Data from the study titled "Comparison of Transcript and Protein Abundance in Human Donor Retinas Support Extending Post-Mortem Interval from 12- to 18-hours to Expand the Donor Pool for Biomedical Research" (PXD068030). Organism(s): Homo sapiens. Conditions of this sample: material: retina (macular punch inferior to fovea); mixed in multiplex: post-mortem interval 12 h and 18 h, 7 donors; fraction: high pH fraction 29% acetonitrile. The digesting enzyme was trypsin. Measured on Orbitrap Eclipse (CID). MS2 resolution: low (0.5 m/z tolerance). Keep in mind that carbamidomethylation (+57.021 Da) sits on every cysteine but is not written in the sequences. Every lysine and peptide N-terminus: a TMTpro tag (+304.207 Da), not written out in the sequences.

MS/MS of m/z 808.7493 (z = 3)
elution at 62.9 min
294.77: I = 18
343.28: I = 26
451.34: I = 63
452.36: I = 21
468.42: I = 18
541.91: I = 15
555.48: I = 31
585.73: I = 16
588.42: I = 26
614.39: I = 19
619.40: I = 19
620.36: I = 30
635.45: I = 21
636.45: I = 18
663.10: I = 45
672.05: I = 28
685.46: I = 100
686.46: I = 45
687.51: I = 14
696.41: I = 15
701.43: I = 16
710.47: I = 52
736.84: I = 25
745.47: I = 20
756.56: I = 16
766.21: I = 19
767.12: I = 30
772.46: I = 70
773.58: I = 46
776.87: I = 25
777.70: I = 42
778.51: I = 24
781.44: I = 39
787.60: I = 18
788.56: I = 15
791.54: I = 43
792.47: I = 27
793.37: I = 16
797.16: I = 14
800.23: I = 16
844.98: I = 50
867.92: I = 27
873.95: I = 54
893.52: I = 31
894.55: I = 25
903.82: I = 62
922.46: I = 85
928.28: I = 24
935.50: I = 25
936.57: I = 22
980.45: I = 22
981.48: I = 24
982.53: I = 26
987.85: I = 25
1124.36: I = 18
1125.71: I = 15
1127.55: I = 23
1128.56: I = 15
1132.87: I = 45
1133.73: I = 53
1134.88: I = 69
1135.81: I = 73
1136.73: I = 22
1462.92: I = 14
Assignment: SLDSADSFQSFYSPHK
Certainty: 0.99
Alternative assignments: n/a
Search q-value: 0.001 | Protein: Syntaxin-binding protein 1 (STXBP1, P61764) | Taxon: Homo sapiens | Observed mass: 2423.226 Da | Residues the ladder does not order: S1-D3, S4-D6, Q9-S10
What each peak is:
294.77: I = 18 (y2(2+))
343.28: I = 26 (y3(2+))
451.34: I = 63 (y1)
452.36: I = 21 (y1 13C)
468.42: I = 18 (y5(2+))
541.91: I = 15 (y6(2+))
555.48: I = 31 (b8-H2O(2+))
585.73: I = 16 (none)
588.42: I = 26 (y2)
614.39: I = 19 (none)
619.40: I = 19 (b9-H2O(2+))
620.36: I = 30 (b3)
635.45: I = 21 (none)
636.45: I = 18 (none)
663.10: I = 45 (b10-H2O(2+))
672.05: I = 28 (b10(2+))
685.46: I = 100 (y3)
686.46: I = 45 (y3 13C)
687.51: I = 14 (none)
696.41: I = 15 (none)
701.43: I = 16 (none)
710.47: I = 52 (none)
736.84: I = 25 (none)
745.47: I = 20 (b11(2+))
756.56: I = 16 (none)
766.21: I = 19 (none)
767.12: I = 30 (none)
772.46: I = 70 (y4)
773.58: I = 46 (none)
776.87: I = 25 (none)
777.70: I = 42 (none)
778.51: I = 24 (none)
781.44: I = 39 (none)
787.60: I = 18 (none)
788.56: I = 15 (none)
791.54: I = 43 (none)
792.47: I = 27 (none)
793.37: I = 16 (none)
797.16: I = 14 (none)
800.23: I = 16 (none)
844.98: I = 50 (none)
867.92: I = 27 (none)
873.95: I = 54 (none)
893.52: I = 31 (b6)
894.55: I = 25 (none)
903.82: I = 62 (none)
922.46: I = 85 (none)
928.28: I = 24 (none)
935.50: I = 25 (y5)
936.57: I = 22 (none)
980.45: I = 22 (b7)
981.48: I = 24 (none)
982.53: I = 26 (none)
987.85: I = 25 (b15(2+))
1124.36: I = 18 (none)
1125.71: I = 15 (none)
1127.55: I = 23 (b8)
1128.56: I = 15 (b8 13C)
1132.87: I = 45 (none)
1133.73: I = 53 (none)
1134.88: I = 69 (none)
1135.81: I = 73 (none)
1136.73: I = 22 (none)
1462.92: I = 14 (none)